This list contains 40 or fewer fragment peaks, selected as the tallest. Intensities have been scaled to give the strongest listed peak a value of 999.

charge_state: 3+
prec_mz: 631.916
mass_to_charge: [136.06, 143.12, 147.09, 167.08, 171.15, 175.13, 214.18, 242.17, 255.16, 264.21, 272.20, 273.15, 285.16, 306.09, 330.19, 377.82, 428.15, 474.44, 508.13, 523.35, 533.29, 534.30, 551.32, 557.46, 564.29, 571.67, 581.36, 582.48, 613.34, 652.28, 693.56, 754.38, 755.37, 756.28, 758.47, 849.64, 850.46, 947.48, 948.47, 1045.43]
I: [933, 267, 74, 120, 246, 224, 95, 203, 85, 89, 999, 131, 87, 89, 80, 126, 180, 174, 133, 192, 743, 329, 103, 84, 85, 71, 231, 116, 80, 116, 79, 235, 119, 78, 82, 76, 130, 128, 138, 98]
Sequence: VAAAAGSGPS[Phospho]PPCS[Phospho]PGHDR
Posterior probability: 75%
Other candidates: VAAAAGS[Phospho]GPSPPCS[Phospho]PGHDR, probability 20%
The site of the modification is ambiguous.
Taxon: Mus musculus
Measured neutral mass: 1892.726 Da
Fragment annotation, assuming the first:
143.12 → a2
171.15 → b2
175.13 → y1
214.18 → a3 or y3^2
242.17 → b3
272.20 → y2-18
523.35 → y9^2
564.29 → y5-17
581.36 → y5
582.48 → y5 isotope
850.46 → y8-98
947.48 → y9-98
948.47 → y8
1045.43 → y9

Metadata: The material is from Mus musculus. The instrument in this experiment was Orbitrap Fusion Lumos. Low-resolution MS/MS; allow 0.5 m/z on fragment masses.